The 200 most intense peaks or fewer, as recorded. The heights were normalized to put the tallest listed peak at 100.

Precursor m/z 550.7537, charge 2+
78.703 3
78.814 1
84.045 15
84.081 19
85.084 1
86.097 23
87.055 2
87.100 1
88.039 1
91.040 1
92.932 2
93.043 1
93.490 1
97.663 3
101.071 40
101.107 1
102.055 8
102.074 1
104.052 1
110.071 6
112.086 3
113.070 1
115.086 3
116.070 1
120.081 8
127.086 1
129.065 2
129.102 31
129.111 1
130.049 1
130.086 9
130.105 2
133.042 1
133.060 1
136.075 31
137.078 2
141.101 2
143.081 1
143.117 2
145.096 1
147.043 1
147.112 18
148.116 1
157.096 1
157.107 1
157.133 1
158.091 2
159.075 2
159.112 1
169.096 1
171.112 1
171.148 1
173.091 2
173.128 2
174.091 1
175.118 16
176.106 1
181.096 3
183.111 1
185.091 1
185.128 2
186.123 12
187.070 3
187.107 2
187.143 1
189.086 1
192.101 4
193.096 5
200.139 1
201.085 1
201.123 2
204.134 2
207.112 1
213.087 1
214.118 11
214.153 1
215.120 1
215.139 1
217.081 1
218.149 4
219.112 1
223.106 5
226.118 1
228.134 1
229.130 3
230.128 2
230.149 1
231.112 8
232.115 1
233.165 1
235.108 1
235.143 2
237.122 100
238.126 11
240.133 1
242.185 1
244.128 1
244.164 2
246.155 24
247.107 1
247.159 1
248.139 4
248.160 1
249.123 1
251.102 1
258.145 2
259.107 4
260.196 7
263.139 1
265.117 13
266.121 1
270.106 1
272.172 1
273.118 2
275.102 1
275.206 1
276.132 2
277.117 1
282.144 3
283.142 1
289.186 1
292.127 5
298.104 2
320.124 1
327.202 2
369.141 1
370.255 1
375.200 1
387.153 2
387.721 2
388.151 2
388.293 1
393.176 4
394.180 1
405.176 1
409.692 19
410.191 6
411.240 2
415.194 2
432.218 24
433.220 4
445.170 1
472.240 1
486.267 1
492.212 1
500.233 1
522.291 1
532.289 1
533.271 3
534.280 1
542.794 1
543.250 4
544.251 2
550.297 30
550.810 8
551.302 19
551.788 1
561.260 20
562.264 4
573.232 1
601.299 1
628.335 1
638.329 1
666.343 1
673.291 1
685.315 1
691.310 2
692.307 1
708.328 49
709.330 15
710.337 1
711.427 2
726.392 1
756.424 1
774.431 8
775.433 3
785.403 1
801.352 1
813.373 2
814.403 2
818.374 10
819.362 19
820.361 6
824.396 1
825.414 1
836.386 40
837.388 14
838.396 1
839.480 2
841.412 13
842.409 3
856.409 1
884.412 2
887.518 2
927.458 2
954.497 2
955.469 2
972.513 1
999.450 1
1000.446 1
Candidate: TYQFEGEAR
ID confidence: firm, 99%
Chemical formula: C48H69N13O17
Calculated mass: 1099.4934 Da
Matched intensity: 57%
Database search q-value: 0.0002
Matched peaks: 84.045 -> imm. E-H2O | 101.071 -> imm. Q | 102.055 -> imm. E | 102.074 -> imm. Q M+1 | 112.086 -> imm. R-NH3 | 120.081 -> imm. F | 129.111 -> imm. R | 136.075 -> imm. Y | 137.078 -> imm. Y M+1 | 157.107 -> y1-H2O | 158.091 -> y1-NH3 | 159.075 -> EG-CO internal | 173.091 -> EA-CO internal | 175.118 -> y1 | 187.070 -> EG internal | 201.085 -> EA internal | 229.130 -> y2-NH3 | 237.122 -> a2 | 238.126 -> a2 M+1 | 246.155 -> y2 | 247.107 -> b2-H2O | 247.159 -> y2 M+1 | 248.139 -> QF-CO internal | 249.123 -> FE-CO internal | 259.107 -> FE-H2O internal | 265.117 -> b2 | 266.121 -> b2 M+1 | 276.132 -> QF internal | 277.117 -> FE internal | 292.127 -> YQ internal | 375.200 -> y3 | 393.176 -> b3 | 394.180 -> b3 M+1 | 405.176 -> QFE internal | 409.692 -> y7-H2O^2 | 410.191 -> y7-H2O^2 M+1 | 415.194 -> y4-NH3 | 432.218 -> y4 | 433.220 -> y4 M+1 | 500.233 -> y8^2 | 543.250 -> y5-H2O | 544.251 -> y5-H2O M+1 | 561.260 -> y5 | 562.264 -> y5 M+1 | 708.328 -> y6 | 709.330 -> y6 M+1 | 710.337 -> y6 M+2 | 818.374 -> y7-H2O | 819.362 -> y7-NH3 | 820.361 -> y7-NH3 M+1 | 836.386 -> y7 | 837.388 -> y7 M+1 | 838.396 -> y7 M+2 | 999.450 -> y8 | 1000.446 -> y8 M+1

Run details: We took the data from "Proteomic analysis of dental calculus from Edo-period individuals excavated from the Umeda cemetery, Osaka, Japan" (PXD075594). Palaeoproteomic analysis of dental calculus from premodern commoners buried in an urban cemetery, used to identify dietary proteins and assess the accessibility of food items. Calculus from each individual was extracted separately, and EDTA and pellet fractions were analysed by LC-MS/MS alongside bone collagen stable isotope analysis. Experimental condition: organism: Homo sapiens; material: dental calculus (archaeological). Protease for the digest: trypsin. Note that the data were acquired on Q Exactive Plus with HCD fragmentation.